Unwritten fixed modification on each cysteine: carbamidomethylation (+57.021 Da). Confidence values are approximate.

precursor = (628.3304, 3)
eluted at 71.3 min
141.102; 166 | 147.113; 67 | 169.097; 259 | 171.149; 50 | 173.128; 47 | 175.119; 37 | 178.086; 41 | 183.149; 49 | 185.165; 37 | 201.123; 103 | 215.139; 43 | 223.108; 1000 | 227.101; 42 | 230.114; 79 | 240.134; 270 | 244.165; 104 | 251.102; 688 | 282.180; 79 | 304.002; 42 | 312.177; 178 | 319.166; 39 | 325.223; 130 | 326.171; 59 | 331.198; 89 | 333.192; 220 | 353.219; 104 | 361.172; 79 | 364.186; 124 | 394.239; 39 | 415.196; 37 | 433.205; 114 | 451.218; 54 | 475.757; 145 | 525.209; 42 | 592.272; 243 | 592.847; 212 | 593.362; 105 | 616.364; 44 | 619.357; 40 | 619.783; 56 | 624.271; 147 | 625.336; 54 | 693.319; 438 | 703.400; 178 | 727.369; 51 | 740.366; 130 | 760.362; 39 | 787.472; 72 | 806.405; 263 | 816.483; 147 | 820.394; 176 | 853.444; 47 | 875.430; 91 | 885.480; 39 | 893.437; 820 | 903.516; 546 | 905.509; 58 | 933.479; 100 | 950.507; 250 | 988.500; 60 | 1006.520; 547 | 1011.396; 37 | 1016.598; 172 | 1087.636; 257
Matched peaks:
175.119: y1 +R
312.177: y2 +H
625.336: y5 +VVD
740.366: y6 +D
853.444: y7 +L
950.507: y8 +P
475.757: y8(2+)
525.209: b5
624.271: b6 +V
361.172: b7(2+) +P
820.394: b8 +V
933.479: b9 +I
Plausible peptides:
* GSQHDVPVIPLDVVDHR | fairly high
Chemical formula: C82H131N25O26
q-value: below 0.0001
From protein: Caspase-6 (CASP6, Q3T0P5)
Protein's organism: Bos taurus
Observed mass: 1881.969 Da
Stretches of unproven order: G1-D5, V13-D15

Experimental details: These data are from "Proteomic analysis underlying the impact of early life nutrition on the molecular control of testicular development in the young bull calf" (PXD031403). The specimen is from Bos taurus. Sample conditions: material: testes parenchyma. Proteins were cut into peptides with trypsin. Which instrument and fragmentation? Q Exactive and HCD.